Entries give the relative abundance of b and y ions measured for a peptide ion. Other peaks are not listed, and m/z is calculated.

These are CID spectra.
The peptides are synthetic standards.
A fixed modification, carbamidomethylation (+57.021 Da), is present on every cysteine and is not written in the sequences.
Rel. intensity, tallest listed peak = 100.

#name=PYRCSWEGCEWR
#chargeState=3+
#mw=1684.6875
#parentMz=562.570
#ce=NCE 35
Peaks
(175.119, 4.00%) (y(1))
(209.116, 0.66%) (b(3)²⁺)
(261.123, 2.80%) (b(2))
(289.131, 0.63%) (b(4)²⁺)
(325.639, 4.92%) (y(4)²⁺)
(332.647, 5.99%) (b(5)²⁺)
(354.150, 5.74%) (y(5)²⁺)
(361.198, 31.96%) (y(2))
(417.224, 11.43%) (b(3))
(425.687, 36.55%) (b(6)²⁺)
(490.208, 100.00%) (b(7)²⁺)
(490.241, 100.00%) (y(3))
(511.711, 3.82%) (y(7)²⁺)
(518.719, 14.53%) (b(8)²⁺)
(555.227, 2.78%) (y(8)²⁺)
(577.255, 2.40%) (b(4))
(598.734, 4.63%) (b(9)²⁺)
(635.242, 2.63%) (y(9)²⁺)
(650.271, 18.09%) (y(4))
(663.255, 25.59%) (b(10)²⁺)
(664.287, 11.21%) (b(5))
(707.293, 93.75%) (y(5))
(713.293, 22.22%) (y(10)²⁺)
(756.295, 7.45%) (b(11)²⁺)
(794.825, 20.08%) (y(11)²⁺)
(836.336, 38.04%) (y(6))
(850.366, 20.84%) (b(6))
(979.409, 10.12%) (b(7))
(1022.415, 3.61%) (y(7))
(1036.431, 1.98%) (b(8))
(1109.447, 0.22%) (y(8))
(1196.461, 0.57%) (b(9))
(1325.504, 0.23%) (b(10))
//

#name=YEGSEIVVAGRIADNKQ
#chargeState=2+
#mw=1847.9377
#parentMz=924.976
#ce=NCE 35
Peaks
(275.171, 0.63%) (y(2))
(293.113, 2.16%) (b(2))
(350.135, 3.45%) (b(3))
(389.214, 15.23%) (y(3))
(437.167, 2.69%) (b(4))
(451.246, 1.13%) (y(8)²⁺)
(504.241, 5.75%) (y(4))
(536.299, 1.34%) (y(10)²⁺)
(566.209, 4.82%) (b(5))
(575.278, 4.73%) (y(5))
(581.299, 1.74%) (b(11)²⁺)
(585.833, 1.46%) (y(11)²⁺)
(637.841, 1.90%) (b(12)²⁺)
(642.375, 1.72%) (y(12)²⁺)
(673.359, 2.62%) (b(13)²⁺)
(679.293, 8.55%) (b(6))
(688.362, 7.59%) (y(6))
(750.412, 8.72%) (y(14)²⁺)
(778.362, 11.93%) (b(7))
(778.923, 32.25%) (y(15)²⁺)
(787.894, 8.40%) (b(15)²⁺)
(843.444, 41.36%) (y(16)²⁺)
(844.464, 10.27%) (y(7))
(851.942, 100.00%) (b(16)²⁺)
(877.430, 6.73%) (b(8))
(901.485, 30.71%) (y(8))
(948.467, 5.23%) (b(9))
(972.522, 35.55%) (y(9))
(1005.489, 3.09%) (b(10))
(1071.591, 27.86%) (y(10))
(1161.590, 12.93%) (b(11))
(1170.659, 26.73%) (y(11))
(1274.674, 13.81%) (b(12))
(1283.743, 7.87%) (y(12))
(1345.711, 24.68%) (b(13))
(1412.786, 1.45%) (y(13))
(1460.738, 47.44%) (b(14))
(1499.818, 0.24%) (y(14))
(1556.839, 1.57%) (y(15))
(1574.781, 7.62%) (b(15))
(1685.882, 1.61%) (y(16))
(1702.876, 5.91%) (b(16))
//

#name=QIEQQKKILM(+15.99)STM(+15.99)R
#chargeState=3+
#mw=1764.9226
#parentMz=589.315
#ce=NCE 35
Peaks
(175.119, 3.91%) (y(1))
(212.105, 0.68%) (y(3)²⁺)
(242.150, 3.54%) (b(2))
(255.621, 0.18%) (y(4)²⁺)
(322.154, 0.94%) (y(2))
(329.138, 2.37%) (y(5)²⁺)
(371.193, 3.90%) (b(3))
(378.206, 1.29%) (b(6)²⁺)
(385.680, 6.79%) (y(6)²⁺)
(423.202, 5.82%) (y(3))
(442.222, 7.23%) (y(7)²⁺)
(442.253, 7.23%) (b(7)²⁺)
(498.795, 8.19%) (b(8)²⁺)
(499.251, 4.25%) (b(4))
(506.270, 28.27%) (y(8)²⁺)
(510.234, 28.74%) (y(4))
(555.338, 8.72%) (b(9)²⁺)
(570.317, 36.38%) (y(9)²⁺)
(627.310, 4.36%) (b(5))
(628.855, 3.56%) (b(10)²⁺)
(634.347, 10.90%) (y(10)²⁺)
(657.269, 36.60%) (y(5))
(672.371, 5.54%) (b(11)²⁺)
(698.376, 15.14%) (y(11)²⁺)
(755.405, 9.26%) (b(6))
(762.897, 100.00%) (y(12)²⁺)
(770.354, 31.05%) (y(6))
(796.413, 9.20%) (b(13)²⁺)
(819.439, 15.27%) (y(13)²⁺)
(883.438, 19.08%) (y(7))
(883.500, 19.08%) (b(7))
(996.584, 0.87%) (b(8))
(1011.533, 2.08%) (y(8))
(1109.668, 0.28%) (b(9))
(1267.686, 0.37%) (y(10))
//

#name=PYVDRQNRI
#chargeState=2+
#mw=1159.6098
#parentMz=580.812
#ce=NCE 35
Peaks
(261.123, 20.75%) (b(2))
(288.203, 10.77%) (y(2))
(343.706, 76.12%) (y(5)²⁺)
(360.192, 5.68%) (b(3))
(380.193, 17.20%) (b(6)²⁺)
(401.220, 6.36%) (y(6)²⁺)
(402.246, 2.83%) (y(3))
(437.214, 7.92%) (b(7)²⁺)
(450.754, 10.69%) (y(7)²⁺)
(475.219, 35.52%) (b(4))
(515.265, 100.00%) (b(8)²⁺)
(530.305, 13.70%) (y(4))
(631.320, 7.64%) (b(5))
(686.406, 28.25%) (y(5))
(759.378, 2.28%) (b(6))
(801.433, 1.93%) (y(6))
(900.501, 1.95%) (y(7))
//

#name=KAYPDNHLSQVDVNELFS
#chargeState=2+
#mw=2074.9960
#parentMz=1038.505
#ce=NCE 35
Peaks
(363.203, 2.30%) (b(3))
(366.202, 0.86%) (y(3))
(460.255, 1.00%) (b(4))
(495.245, 1.90%) (y(4))
(575.282, 8.50%) (b(5))
(577.783, 1.19%) (b(10)²⁺)
(609.288, 1.85%) (y(5))
(627.317, 2.58%) (b(11)²⁺)
(684.831, 3.25%) (b(12)²⁺)
(689.325, 2.97%) (b(6))
(694.346, 1.52%) (y(12)²⁺)
(708.356, 2.73%) (y(6))
(734.365, 5.06%) (b(13)²⁺)
(751.368, 1.54%) (y(13)²⁺)
(791.386, 11.54%) (b(14)²⁺)
(823.383, 3.61%) (y(7))
(826.384, 6.07%) (b(7))
(855.908, 27.00%) (b(15)²⁺)
(857.408, 3.59%) (y(15)²⁺)
(912.450, 64.26%) (b(16)²⁺)
(922.452, 6.51%) (y(8))
(938.939, 3.30%) (y(16)²⁺)
(939.468, 21.08%) (b(8))
(974.458, 11.27%) (y(17)²⁺)
(985.984, 100.00%) (b(17)²⁺)
(1026.500, 3.78%) (b(9))
(1050.510, 1.28%) (y(9))
(1137.542, 6.20%) (y(10))
(1154.559, 8.07%) (b(10))
(1250.626, 2.94%) (y(11))
(1253.627, 21.44%) (b(11))
(1368.654, 12.12%) (b(12))
(1387.685, 3.58%) (y(12))
(1467.723, 15.47%) (b(13))
(1501.728, 8.94%) (y(13))
(1581.766, 2.17%) (b(14))
(1616.755, 0.35%) (y(14))
(1710.808, 0.82%) (b(15))
(1713.808, 8.68%) (y(15))
(1823.892, 0.59%) (b(16))
(1876.871, 0.39%) (y(16))
(1947.908, 0.33%) (y(17))
//